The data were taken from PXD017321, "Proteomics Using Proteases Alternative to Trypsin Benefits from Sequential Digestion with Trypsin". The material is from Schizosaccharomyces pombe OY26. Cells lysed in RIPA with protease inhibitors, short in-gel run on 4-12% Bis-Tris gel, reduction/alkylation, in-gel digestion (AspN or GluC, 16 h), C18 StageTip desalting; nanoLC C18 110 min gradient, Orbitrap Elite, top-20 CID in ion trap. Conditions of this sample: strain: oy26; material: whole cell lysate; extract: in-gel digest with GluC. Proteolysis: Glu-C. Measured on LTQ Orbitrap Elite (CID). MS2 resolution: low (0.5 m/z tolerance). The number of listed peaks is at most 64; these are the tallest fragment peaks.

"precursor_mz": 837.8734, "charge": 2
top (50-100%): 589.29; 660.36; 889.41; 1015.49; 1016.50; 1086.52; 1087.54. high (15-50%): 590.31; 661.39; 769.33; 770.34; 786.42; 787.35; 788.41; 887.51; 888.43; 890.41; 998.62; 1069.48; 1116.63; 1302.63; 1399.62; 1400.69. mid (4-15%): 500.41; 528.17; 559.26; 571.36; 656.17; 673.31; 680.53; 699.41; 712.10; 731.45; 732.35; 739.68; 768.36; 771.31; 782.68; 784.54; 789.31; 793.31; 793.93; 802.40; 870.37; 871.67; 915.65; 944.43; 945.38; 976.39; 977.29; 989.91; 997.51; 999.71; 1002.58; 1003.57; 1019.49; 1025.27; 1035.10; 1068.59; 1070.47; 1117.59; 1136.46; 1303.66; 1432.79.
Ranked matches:
  GDAEWNITGAAPSEWA (0.99)
PTMs: none; Molecular formula: C74H103N19O26; Precursor mass error: +0.0 ppm; Intensity explained: 81%; Cleavages seen: 9 of 15; Source protein: Small ribosomal subunit protein uS2B (rps002, Q9P546); Precursor neutral mass: 1673.732 Da; Order taken from the database: G1-E4, P12-E14, W15-A16
Annotated peaks:
y5: 589.29
y6 +A: 660.36
y7 +A: 731.45
y8 +G: 788.41
y9 +T: 889.41
y10 +I: 1002.58
y11 +N: 1116.63
y12 +W: 1302.63
b5: 559.26
b6 +N: 673.31
b7 +I: 786.42
b8 +T: 887.51
b9 +G: 944.43
b10 +A: 1015.49
b11 +A: 1086.52
b14 +PSE: 1399.62
y5-18: 571.36
b6-17: 656.17
b7-18: 768.36
b7-17: 769.33
b8-17: 870.37
b10-18: 997.51
b11-18: 1068.59
b11-17: 1069.48
y5 13C: 590.31
y6 13C: 661.39
b7-17 13C: 770.34
y8 13C: 789.31
y9 13C: 890.41
b10 13C: 1016.50
b11-17 13C: 1070.47
b11 13C: 1087.54
y11 13C: 1117.59
y12 13C: 1303.66
b14 13C: 1400.69